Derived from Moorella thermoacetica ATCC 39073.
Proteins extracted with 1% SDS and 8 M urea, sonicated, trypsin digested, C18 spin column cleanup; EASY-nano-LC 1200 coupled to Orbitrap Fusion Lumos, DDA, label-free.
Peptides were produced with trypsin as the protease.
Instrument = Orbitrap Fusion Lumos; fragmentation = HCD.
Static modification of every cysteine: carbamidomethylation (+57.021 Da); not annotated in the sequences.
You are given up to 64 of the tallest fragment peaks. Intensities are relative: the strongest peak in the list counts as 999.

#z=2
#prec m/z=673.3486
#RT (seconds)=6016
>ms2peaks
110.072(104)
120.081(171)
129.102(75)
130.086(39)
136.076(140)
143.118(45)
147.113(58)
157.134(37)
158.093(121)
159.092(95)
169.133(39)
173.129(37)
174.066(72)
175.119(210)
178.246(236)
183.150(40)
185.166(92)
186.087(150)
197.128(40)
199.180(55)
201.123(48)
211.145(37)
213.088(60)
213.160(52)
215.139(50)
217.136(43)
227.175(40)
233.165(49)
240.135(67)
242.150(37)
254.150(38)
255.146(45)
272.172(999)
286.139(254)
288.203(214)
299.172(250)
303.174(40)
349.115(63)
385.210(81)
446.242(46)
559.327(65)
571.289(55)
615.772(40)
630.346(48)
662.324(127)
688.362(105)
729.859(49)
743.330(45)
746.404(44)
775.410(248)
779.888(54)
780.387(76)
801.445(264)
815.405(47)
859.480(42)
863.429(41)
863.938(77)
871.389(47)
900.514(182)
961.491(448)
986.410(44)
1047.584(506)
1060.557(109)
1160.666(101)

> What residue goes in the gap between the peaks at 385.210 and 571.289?
gap=186.079; residue=tryptophan (W); residue mass=186.079

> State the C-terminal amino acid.
R = arginine.

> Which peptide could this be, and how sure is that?
GDIVWLQFDPR
Confidence in the match: 99%

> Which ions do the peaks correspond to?
ion	m/z
imm F	120.081
y1-NH3	158.093
imm W	159.092
y1	175.119
IV-CO internal	185.166
DP internal	213.088
IV internal	213.160
LQ internal	242.150
y2-NH3	255.146
y2	272.172
b3	286.139
b4	385.210
b5	571.289
y5	662.324
y6	775.410
y7	961.491
y8	1060.557
Probably co-isolated: NAIFVLEVGDLR (2+), giving b2 186.087, y2 288.203, b3 299.172, b4 446.242, y6 688.362, y7 801.445, y8 900.514, y9 1047.584, y10 1160.666